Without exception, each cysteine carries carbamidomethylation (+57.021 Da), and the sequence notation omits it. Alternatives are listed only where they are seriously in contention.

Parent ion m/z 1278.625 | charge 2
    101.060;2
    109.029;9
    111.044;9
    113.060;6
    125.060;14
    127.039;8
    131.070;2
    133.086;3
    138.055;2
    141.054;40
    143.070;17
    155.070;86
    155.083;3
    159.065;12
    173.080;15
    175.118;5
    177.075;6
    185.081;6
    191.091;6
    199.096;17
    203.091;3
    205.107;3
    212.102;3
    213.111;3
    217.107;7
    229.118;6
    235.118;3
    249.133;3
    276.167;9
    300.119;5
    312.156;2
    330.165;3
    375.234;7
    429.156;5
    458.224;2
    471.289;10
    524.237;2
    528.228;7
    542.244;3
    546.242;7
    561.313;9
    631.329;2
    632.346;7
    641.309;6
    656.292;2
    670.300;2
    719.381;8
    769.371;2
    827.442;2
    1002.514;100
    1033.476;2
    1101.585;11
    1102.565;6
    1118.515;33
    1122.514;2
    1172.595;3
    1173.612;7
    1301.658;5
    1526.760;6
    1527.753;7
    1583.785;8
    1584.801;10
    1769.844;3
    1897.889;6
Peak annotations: 175.118 -> y(1); 276.167 -> y(2); 375.234 -> y(3); 561.313 -> y(4); 632.346 -> y(5); 719.381 -> y(6); 1002.514 -> y(8); 1101.585 -> y(9); 1301.658 -> y(11); 1526.760 -> y(13); 1583.785 -> y(14); 1769.844 -> y(16); 1897.889 -> y(18); 229.118 -> b(2); 330.165 -> b(3); 546.242 -> b(5); 312.156 -> b(3)-H2O; 528.228 -> b(5)-H2O; 641.309 -> b(6)-H2O; 769.371 -> b(8)-H2O; 1527.753 -> y(13)+i; 1584.801 -> y(14)+i
Possible peptides:
  VETDTIGAGEGPQQ[+0.9840]AVPWSAWVTR	95%
Mods: deamidation on Q14
Elemental formula: C113H170N30O38
Matched intensity: 38%
Protein's organism: Homo sapiens
Precursor neutral mass: 2555.235 Da

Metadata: Sample organism: Homo sapiens. Conditions of this sample: material: ejaculated spermatozoa. The peptides come from proteins digested with trypsin. The peptide ions were fragmented by HCD.